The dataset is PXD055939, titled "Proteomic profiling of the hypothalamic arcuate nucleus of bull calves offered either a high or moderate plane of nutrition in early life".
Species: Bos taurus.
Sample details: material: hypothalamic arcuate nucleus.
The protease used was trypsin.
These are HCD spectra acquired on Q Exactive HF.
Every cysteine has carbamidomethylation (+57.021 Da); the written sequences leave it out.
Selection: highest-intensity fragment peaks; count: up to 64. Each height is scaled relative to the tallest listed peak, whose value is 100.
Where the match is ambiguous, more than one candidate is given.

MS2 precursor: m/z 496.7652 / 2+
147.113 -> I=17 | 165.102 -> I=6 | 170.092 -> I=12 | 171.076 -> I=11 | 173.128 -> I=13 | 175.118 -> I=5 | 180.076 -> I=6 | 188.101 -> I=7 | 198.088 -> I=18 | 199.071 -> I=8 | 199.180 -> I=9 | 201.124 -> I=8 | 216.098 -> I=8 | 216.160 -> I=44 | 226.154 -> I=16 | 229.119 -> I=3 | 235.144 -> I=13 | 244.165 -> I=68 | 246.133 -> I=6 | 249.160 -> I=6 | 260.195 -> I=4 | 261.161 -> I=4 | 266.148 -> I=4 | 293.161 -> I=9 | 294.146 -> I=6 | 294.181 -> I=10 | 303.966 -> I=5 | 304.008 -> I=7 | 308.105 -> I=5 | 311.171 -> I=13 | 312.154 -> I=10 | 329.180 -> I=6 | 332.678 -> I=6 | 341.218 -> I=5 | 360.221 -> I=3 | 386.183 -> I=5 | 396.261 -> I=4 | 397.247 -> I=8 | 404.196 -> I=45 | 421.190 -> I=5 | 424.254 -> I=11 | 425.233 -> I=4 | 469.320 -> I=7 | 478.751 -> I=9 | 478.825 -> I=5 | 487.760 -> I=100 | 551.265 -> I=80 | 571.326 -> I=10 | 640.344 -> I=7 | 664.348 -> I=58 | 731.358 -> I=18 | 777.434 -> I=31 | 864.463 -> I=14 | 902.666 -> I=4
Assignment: QSLLFCPK
Probability: 99%
Other candidates: n/a
Chemical formula: C45H73N11O12S
Calculated mass: 991.5161 Da
Precursor mass error: -0.2 ppm
Explained intensity: 72%
Bonds covered: 7 of 7
Protein: OCIA domain-containing protein 2 (OCIAD2, Q3SYY7)
Position in protein: 22-29
Species: Bos taurus
Observed mass: 991.516 Da
Residues the ladder does not order: none
Peak annotations:
147.113: y1
173.128: int. SL-CO
188.101: a2
198.088: b2-H2O
199.071: b2-NH3
201.124: int. SL
216.098: b2
226.154: y2-H2O
244.165: y2
261.161: int. LF
308.105: int. FC
311.171: b3-H2O
312.154: b3-NH3
329.180: b3
332.678: y5^2
386.183: y3-H2O
404.196: y3
421.190: int. LFC
424.254: b4-H2O
487.760: p-H2O^2
551.265: y4
571.326: b5-H2O
664.348: y5
731.358: b6-H2O
777.434: y6
864.463: y7